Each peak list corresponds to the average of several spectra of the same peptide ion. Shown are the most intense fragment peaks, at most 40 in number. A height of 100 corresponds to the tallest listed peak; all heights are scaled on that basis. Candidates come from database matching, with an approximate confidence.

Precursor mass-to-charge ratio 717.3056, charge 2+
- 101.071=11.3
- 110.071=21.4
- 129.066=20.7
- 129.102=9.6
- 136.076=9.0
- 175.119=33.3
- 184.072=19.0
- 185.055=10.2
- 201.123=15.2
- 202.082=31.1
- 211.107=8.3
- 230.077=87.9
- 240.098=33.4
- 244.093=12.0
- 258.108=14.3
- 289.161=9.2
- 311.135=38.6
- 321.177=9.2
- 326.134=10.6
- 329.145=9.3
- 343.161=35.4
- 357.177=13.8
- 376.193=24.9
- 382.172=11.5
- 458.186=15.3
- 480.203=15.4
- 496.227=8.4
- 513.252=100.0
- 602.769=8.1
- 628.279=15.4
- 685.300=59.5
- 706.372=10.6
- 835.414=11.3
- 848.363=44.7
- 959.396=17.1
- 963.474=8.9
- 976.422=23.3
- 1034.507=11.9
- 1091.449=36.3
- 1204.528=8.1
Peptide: NDLDQYGN[+0.9840]HSNR, probability 0.99
Modifications: deamidation on N8; Calculated mass: 1432.5967 Da; Bond coverage: 10 of 11; Species: Escherichia coli; Order taken from the database: N1-D2
Peak annotations:
- 101.071=11.3 = imm. Q
- 110.071=21.4 = imm. H
- 129.066=20.7 = ?
- 129.102=9.6 = ?
- 136.076=9.0 = imm. Y
- 175.119=33.3 = y1
- 184.072=19.0 = ?
- 185.055=10.2 = ?
- 201.123=15.2 = ?
- 202.082=31.1 = a2
- 211.107=8.3 = ?
- 230.077=87.9 = b2
- 240.098=33.4 = ?
- 244.093=12.0 = internal DQ
- 258.108=14.3 = ?
- 289.161=9.2 = y2
- 311.135=38.6 = ?
- 321.177=9.2 = ?
- 326.134=10.6 = b3-NH3
- 329.145=9.3 = ?
- 343.161=35.4 = b3
- 357.177=13.8 = internal LDQ
- 376.193=24.9 = y3
- 382.172=11.5 = ?
- 458.186=15.3 = b4
- 480.203=15.4 = y8-NH3²⁺
- 496.227=8.4 = y4-NH3
- 513.252=100.0 = y4
- 602.769=8.1 = y10²⁺
- 628.279=15.4 = y5
- 685.300=59.5 = y6
- 706.372=10.6 = ?
- 835.414=11.3 = ?
- 848.363=44.7 = y7
- 959.396=17.1 = y8-NH3
- 963.474=8.9 = ?
- 976.422=23.3 = y8
- 1034.507=11.9 = ?
- 1091.449=36.3 = y9
- 1204.528=8.1 = y10

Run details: Material from Escherichia coli was analysed. Note that fragmentation was by HCD.